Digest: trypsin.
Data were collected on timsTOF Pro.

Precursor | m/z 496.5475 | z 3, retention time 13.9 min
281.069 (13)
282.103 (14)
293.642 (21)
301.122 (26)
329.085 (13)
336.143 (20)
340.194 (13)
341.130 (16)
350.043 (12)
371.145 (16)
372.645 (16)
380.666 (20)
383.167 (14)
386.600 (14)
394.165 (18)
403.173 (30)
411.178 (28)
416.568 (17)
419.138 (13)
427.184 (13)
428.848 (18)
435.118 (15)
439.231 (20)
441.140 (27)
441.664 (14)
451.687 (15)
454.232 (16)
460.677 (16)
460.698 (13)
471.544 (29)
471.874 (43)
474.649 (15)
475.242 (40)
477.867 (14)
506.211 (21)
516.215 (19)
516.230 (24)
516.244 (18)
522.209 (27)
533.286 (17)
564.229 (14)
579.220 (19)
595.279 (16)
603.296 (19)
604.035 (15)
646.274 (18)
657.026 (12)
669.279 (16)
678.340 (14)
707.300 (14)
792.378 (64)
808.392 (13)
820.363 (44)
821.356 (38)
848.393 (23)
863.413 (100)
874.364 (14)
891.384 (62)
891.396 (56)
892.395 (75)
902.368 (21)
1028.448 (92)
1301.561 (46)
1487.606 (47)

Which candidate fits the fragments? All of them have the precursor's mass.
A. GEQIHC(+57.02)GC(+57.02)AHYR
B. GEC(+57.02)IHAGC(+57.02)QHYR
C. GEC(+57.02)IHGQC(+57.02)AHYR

B - GEC(+57.02)IHAGC(+57.02)QHYR. b and y ion matches: 2 for A, 6 for B and 4 for C.

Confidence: very strong, 99%
Peak identities: 293.642 -> y4-NH3^2, 329.085 -> b3-H2O, 411.178 -> int C(+57.02)IH, 475.242 -> y3, 506.211 -> y8-NH3^2, 603.296 -> y4, 707.300 -> b7-H2O, 820.363 -> y6, 874.364 -> y7-NH3, 891.384 -> y7, 1028.448 -> y8, 1301.561 -> y10